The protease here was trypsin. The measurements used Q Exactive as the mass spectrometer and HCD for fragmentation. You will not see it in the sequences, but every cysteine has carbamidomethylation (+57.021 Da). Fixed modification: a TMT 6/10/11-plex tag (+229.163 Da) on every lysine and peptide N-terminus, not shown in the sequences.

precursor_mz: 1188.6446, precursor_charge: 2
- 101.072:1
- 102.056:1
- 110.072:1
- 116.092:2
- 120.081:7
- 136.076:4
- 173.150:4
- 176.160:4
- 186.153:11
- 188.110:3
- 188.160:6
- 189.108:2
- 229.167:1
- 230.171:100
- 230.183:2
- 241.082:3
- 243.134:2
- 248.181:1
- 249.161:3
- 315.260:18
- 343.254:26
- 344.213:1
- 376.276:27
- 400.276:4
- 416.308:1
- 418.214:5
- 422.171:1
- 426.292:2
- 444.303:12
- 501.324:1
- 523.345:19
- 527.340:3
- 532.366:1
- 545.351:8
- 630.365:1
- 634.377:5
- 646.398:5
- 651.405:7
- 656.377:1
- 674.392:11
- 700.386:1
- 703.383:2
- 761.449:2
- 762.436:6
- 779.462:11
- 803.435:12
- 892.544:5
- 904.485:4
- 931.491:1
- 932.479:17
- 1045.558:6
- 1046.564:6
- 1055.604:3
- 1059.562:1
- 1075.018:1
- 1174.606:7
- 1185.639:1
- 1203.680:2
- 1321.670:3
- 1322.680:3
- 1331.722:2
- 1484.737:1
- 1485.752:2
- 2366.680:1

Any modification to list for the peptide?
Nope.

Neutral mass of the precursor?
Take the m/z, subtract 1.00728, multiply what remains by 2, and you get 2375.275 Da.

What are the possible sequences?
- ITTEEEIEFYIQQFK - near certain

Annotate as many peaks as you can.
101.072: immonium Q
102.056: immonium E
120.081: immonium F
136.076: immonium Y
230.171: cleaved tag
243.134: internal-EI
315.260: a1
343.254: b1
376.276: y1
416.308: a2
426.292: b2-H2O
444.303: b2
523.345: y2
527.340: b3-H2O
545.351: b3
634.377: y3-NH3
646.398: a4
651.405: y3
656.377: b4-H2O
674.392: b4
761.449: y4-H2O
762.436: y4-NH3
779.462: y4
803.435: b5
892.544: y5
904.485: a6
932.479: b6
1045.558: b7
1046.564: b7 isotope
1055.604: y6
1174.606: b8
1321.670: b9
1322.680: b9 isotope
1331.722: y8
1484.737: b10
1485.752: b10 isotope